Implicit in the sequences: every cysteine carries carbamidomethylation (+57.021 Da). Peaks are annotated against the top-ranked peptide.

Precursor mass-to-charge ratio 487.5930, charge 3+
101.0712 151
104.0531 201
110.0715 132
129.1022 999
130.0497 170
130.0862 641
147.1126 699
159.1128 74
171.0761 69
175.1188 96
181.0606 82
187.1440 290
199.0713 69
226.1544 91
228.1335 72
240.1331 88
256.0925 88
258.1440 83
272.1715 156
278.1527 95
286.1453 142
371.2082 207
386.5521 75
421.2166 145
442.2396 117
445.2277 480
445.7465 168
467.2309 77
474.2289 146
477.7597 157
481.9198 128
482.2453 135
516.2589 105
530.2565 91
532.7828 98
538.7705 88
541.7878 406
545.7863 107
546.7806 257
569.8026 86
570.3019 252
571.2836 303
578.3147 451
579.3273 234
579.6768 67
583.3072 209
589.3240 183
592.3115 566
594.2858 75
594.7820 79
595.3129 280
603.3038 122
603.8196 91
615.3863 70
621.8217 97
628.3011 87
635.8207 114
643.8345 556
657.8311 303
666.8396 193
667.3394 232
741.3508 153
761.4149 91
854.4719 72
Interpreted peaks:
- 147.1126: y1 +K
- 278.1527: y2 +M
- 445.7465: y7++
- 545.7863: y9++ +AE
- 603.3038: y10++ +D
- 442.2396: b4
- 571.2836: b5 +E
- 286.1453: b5++
- 421.2166: b7++ +NR
- 477.7597: b8++ +L
- 541.7878: b9++ +Q
- 592.3115: b10++ +T
- 657.8311: b11++ +M
- 129.1022: y1-H2O
- 130.0862: y1-NH3
- 594.7820: y10-NH3++
- 643.8345: y11-H2O++
- 532.7828: b9-H2O++
- 583.3072: b10-H2O++
- 481.9198: precursor-NH3+++
- 101.0712: immonium Q
- 104.0531: immonium M
Ranked matches:
1. RVDAENRLQTMK (confidence 0.99)
Error: +0.4 ppm
Backbone bonds with an ion: 9 of 11
Protein match: Prelamin-A/C (LMNA, P02545)
Protein's organism: Homo sapiens
Neutral mass: 1459.757 Da

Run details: Organism(s): Homo sapiens. Sample conditions: material: healthy skin; clinical group: healthy volunteer. Digestion enzyme: trypsin. Spectra from Q Exactive, fragmentation method HCD.